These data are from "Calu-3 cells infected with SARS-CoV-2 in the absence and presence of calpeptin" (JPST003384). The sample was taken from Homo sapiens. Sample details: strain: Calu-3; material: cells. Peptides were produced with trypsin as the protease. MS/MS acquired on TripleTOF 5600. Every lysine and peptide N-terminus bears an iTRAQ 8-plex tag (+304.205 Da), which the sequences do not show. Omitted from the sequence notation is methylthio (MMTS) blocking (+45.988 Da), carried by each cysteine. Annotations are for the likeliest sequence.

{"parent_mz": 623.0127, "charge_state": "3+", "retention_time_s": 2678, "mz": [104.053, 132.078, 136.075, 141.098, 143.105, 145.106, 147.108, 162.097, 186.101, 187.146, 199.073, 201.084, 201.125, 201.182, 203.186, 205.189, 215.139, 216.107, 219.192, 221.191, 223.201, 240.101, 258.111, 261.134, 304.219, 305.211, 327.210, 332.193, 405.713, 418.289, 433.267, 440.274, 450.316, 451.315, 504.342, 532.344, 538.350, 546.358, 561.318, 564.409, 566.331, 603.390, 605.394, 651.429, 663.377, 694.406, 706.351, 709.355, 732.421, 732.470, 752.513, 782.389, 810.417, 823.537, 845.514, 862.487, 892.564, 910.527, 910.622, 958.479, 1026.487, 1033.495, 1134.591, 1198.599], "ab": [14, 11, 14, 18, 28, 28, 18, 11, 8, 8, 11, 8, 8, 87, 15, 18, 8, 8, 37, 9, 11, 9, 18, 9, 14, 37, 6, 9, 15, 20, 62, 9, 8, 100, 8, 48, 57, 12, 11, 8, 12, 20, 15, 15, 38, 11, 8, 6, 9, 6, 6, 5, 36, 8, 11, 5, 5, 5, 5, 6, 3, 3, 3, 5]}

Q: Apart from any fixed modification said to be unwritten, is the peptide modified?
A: Yes. What should be reported: oxidation on M4.

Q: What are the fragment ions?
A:
  451.315 y1
  538.350 y2
  651.429 y3
  433.267 b1
  532.344 b2
  663.377 b3
  810.417 b4
  709.355 y10-NH3^2
  1026.487 b6-H2O
  1198.599 b8-H2O
  504.342 a2
  104.053 immonium M
  305.211 intact tag

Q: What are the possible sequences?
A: QVMM[Oxidation]FSATLSK
Certainty: 0.99

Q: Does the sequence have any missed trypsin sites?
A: No missed sites.

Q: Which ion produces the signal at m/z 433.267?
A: At m/z 433.267: b1, corresponding to the first residue (Q), charge 1+.

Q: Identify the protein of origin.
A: Spliceosome RNA helicase DDX39B (DDX39B, Q13838), residues 223 to 233.

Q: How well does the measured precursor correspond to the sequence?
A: The calculated m/z equals 623.0141; accordingly, the error equals -2.2 ppm.